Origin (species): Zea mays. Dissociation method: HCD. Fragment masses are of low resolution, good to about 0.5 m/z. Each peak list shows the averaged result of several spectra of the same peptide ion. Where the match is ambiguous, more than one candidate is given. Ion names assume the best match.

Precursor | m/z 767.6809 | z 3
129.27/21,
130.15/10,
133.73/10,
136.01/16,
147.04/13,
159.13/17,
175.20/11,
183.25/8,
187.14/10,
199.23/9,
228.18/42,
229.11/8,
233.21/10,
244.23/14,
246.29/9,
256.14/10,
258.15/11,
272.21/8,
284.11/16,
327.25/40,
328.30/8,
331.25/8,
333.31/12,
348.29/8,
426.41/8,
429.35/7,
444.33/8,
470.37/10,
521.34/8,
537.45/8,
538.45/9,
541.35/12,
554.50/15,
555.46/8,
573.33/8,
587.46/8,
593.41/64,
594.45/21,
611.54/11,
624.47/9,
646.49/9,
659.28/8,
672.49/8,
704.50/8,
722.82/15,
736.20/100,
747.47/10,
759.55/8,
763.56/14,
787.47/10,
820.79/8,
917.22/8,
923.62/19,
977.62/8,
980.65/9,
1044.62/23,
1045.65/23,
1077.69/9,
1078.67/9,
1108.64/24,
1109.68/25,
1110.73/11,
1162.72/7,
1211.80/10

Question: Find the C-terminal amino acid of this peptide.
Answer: K (lysine).

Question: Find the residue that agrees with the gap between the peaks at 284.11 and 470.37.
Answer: Taking the difference yields 186.26, in agreement with tryptophan (W), residue mass 186.08.

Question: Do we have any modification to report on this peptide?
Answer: Yes, this peptide carries carbamidomethylation on C14.

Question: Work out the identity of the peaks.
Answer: 147.04 y1; 246.29 y2; 333.31 y3; 593.41 y5; 763.56 y7; 923.62 y8; 1109.68 y10; 284.11 b2; 470.37 b3; 541.35 b4; 129.27 y1-H2O; 228.18 y2-H2O; 624.47 b5-H2O; 787.47 b6-H2O; 256.14 a2; 136.01 imm(Y); 159.13 imm(W); 594.45 y5 isotope; 1110.73 y10 isotope

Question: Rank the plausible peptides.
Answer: PWWATYGTDGGGEC(+57.02)GIPYSVK
Assignment confidence: 99%
Competing matches: none

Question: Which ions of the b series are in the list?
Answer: b2, b3 and b4.